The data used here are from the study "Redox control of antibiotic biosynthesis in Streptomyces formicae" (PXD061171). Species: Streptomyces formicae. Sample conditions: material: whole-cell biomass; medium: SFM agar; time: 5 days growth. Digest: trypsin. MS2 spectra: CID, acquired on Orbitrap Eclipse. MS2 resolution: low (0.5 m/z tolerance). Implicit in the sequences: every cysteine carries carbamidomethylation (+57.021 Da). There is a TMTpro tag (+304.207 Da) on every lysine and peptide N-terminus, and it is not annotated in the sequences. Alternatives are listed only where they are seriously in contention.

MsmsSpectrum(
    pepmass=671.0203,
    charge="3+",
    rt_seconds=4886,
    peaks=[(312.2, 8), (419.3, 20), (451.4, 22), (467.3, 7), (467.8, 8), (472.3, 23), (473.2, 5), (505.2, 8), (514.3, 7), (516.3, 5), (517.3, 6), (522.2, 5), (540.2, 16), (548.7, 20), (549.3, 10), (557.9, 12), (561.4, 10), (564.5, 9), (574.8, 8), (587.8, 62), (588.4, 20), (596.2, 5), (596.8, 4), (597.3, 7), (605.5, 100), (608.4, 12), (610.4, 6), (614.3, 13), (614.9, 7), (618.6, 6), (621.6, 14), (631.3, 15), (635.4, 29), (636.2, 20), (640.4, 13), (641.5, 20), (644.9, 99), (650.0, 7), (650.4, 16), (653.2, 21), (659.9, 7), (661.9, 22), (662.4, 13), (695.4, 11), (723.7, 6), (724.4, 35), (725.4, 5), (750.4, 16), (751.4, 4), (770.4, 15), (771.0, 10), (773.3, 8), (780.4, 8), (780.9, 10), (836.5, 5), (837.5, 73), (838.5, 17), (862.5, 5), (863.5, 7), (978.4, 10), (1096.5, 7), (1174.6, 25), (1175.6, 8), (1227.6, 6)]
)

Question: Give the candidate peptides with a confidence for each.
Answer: AGGAYLPVDLDYPAER [0.99]

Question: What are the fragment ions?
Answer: 472.3 -> y4, 635.4 -> y5, 750.4 -> y6, 863.5 -> y7, 978.4 -> y8, 1174.6 -> y10, 587.8 -> y10++, 561.4 -> b4, 724.4 -> b5, 837.5 -> b6, 419.3 -> b6++, 517.3 -> b8++, 574.8 -> b9++, 631.3 -> b10++, 770.4 -> b12++, 780.9 -> y14-H2O++, 473.2 -> y4 iso1, 725.4 -> b5 iso1, 751.4 -> y6 iso1, 838.5 -> b6 iso1, 1175.6 -> y10 iso1

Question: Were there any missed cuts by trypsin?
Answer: No missed cleavages.

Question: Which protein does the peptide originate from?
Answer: Siderophore biosynthesis non-ribosomal peptide synthetase modules (KY5_0291, A0A291Q0P4), residues 545 to 560.

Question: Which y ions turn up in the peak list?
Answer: y4, y5, y6, y7, y8 and y10.